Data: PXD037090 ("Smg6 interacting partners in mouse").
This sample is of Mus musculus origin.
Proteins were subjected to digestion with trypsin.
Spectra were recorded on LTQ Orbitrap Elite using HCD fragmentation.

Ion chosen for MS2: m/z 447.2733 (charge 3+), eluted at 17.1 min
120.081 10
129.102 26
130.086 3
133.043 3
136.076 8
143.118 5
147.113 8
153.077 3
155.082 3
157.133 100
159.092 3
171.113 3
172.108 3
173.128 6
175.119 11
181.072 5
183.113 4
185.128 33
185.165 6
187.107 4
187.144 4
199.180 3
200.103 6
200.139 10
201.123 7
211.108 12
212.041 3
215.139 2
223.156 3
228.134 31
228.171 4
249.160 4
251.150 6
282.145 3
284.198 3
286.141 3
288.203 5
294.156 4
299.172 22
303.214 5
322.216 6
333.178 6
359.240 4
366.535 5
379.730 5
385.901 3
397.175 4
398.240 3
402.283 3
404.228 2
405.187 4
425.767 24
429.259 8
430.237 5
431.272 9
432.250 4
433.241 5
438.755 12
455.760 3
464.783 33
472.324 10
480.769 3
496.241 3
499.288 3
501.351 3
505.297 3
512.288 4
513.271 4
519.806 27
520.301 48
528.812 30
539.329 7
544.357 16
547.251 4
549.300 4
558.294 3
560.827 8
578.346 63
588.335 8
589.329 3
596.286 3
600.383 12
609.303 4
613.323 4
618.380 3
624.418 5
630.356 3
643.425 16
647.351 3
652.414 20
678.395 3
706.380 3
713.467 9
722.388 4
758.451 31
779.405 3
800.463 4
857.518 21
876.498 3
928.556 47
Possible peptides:
- AIVQAVDVLQRK (99%)
Modifications: none | Chemical formula: C59H106N18O17 | Theoretical neutral mass: 1338.7983 Da | Mass error: -0.2 ppm | Explained intensity: 63% | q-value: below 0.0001 | Protein: Tudor domain-containing protein 1 (Tdrd1, Q99MV1) | Position in protein: 327-338 | Stretches of unproven order: A1-I2
Fragment ions:
m/z 129.102: y1-H2O
m/z 130.086: y1-NH3
m/z 143.118: internal AV-CO
m/z 147.113: y1
m/z 157.133: a2
m/z 171.113: internal AV
m/z 172.108: internal QA-CO
m/z 185.128: b2
m/z 200.103: internal QA
m/z 200.139: internal VQ-CO
m/z 228.134: internal VQ
m/z 284.198: b3
m/z 286.141: internal AVD
m/z 299.172: internal VQA
m/z 303.214: y2
m/z 322.216: y5++
m/z 379.730: y6++
m/z 385.901: y10+++
m/z 398.240: internal VQAV
m/z 429.259: y7++
m/z 431.272: y3
m/z 464.783: y8++
m/z 519.806: y9-H2O++
m/z 520.301: y9-NH3++
m/z 528.812: y9++
m/z 544.357: y4
m/z 578.346: y10++
m/z 643.425: y5
m/z 758.451: y6
m/z 857.518: y7
m/z 928.556: y8